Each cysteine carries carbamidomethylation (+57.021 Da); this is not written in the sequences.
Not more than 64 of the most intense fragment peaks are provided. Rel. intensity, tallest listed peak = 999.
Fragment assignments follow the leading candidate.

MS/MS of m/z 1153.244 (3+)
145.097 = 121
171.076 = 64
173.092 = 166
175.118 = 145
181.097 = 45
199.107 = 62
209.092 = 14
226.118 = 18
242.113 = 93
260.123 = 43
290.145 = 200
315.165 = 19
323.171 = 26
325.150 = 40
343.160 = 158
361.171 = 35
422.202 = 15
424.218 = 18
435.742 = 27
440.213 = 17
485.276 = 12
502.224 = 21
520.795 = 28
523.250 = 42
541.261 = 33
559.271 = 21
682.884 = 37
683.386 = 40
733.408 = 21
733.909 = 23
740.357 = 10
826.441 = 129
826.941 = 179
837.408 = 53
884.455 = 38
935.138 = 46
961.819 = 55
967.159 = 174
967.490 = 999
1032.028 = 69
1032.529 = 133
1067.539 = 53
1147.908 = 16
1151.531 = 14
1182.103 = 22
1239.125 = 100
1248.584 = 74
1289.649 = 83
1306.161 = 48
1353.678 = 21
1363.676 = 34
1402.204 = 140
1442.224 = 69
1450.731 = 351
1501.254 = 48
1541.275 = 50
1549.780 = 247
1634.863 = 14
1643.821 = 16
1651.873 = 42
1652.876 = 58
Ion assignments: 290.145 y2, 826.941 y15++ iso1, 173.092 b2, 343.160 b4-H2O, 175.118 y1, 1032.529 y19++ iso1, 826.441 y15++, 145.097 a2, 242.113 b3-H2O, 1032.028 y19++, 1652.876 y15 iso1, 260.123 b3, 1651.873 y15, 683.386 y12++ iso1, 682.884 y12++, 361.171 b4, 541.261 b6-H2O, 520.795 y9++, 435.742 y7++, 323.171 internal PPQ, 733.909 y13++ iso1, 733.408 y13++, 502.224 y4, 559.271 b6, 424.218 internal TPPQ, 440.213 b5-H2O, 485.276 y8++
Proposed sequence: TASTPTPPQTGGGLEPQAN(+0.98)GETPQVAVIVRPDDR [high, 90%]
Elemental formula: C146H237N43O54
Calculated monoisotopic mass: 3456.7121 Da
Bonds covered: 14 of 33
Source protein: Eukaryotic translation initiation factor 4 gamma 1 (EIF4G1, Q04637)
Taxon: Homo sapiens
Observed mass: 3456.710 Da

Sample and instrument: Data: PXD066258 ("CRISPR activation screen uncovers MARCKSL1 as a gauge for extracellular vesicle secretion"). This one is from Homo sapiens. Peptides were generated by digestion with trypsin. The experiment used HCD for fragmentation.